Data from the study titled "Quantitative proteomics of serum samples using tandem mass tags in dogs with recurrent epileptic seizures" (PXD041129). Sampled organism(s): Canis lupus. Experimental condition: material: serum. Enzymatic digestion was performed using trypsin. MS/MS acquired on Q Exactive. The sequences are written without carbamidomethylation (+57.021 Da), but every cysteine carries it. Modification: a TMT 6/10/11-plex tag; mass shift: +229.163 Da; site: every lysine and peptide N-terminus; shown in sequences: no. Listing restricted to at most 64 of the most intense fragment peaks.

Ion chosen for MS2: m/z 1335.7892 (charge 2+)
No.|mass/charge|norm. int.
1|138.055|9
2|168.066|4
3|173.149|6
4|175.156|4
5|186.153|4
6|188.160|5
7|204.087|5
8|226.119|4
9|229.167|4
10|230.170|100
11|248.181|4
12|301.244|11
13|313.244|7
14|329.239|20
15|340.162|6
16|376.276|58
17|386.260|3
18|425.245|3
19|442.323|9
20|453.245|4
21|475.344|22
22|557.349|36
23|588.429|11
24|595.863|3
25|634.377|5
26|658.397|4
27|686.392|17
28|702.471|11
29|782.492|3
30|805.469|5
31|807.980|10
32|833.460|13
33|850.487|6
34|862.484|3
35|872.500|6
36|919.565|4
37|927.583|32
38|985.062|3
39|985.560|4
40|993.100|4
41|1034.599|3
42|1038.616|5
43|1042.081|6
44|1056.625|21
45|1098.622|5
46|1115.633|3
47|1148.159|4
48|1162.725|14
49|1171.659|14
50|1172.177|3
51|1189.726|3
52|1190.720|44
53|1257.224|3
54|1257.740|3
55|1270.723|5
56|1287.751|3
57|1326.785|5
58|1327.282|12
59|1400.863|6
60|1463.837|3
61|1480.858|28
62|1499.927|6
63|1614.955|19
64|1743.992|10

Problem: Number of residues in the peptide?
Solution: The peptide has 17 residues.

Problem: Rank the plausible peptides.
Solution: VLDEFKPLVDEPQNLVK - firm

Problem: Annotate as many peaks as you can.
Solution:
376.276 → y1
475.344 → y2
588.429 → y3
702.471 → y4
927.583 → y6
1056.625 → y7
1171.659 → y8
1270.723 → y9
1480.858 → y11
919.565 → y12^2
993.100 → y13^2
329.239 → b1
442.323 → b2
557.349 → b3
686.392 → b4
833.460 → b5
1190.720 → b6
1400.863 → b8
1499.927 → b9
1614.955 → b10
807.980 → b10^2
1743.992 → b11
872.500 → b11^2
985.062 → b13^2
1042.081 → b14^2
1098.622 → b15^2
1148.159 → b16^2
1038.616 → y7-H2O
1463.837 → y11-NH3
301.244 → a1
658.397 → a4
805.469 → a5
1162.725 → a6
1326.785 → precursor-H2O^2
1327.282 → precursor-NH3^2
226.119 → PQ internal
340.162 → PQN internal
453.245 → PQNL internal
634.377 → EFK internal
230.170 → whole tag
985.560 → b13^2 iso1

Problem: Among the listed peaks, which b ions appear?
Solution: b1, b2, b3, b4, b5, b6, b8, b9, b10, b11, b13, b14, b15 and b16.

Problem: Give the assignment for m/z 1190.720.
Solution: You are looking at b6 at m/z 1190.720, which corresponds to the first 6 residues (VLDEFK), charge 1+.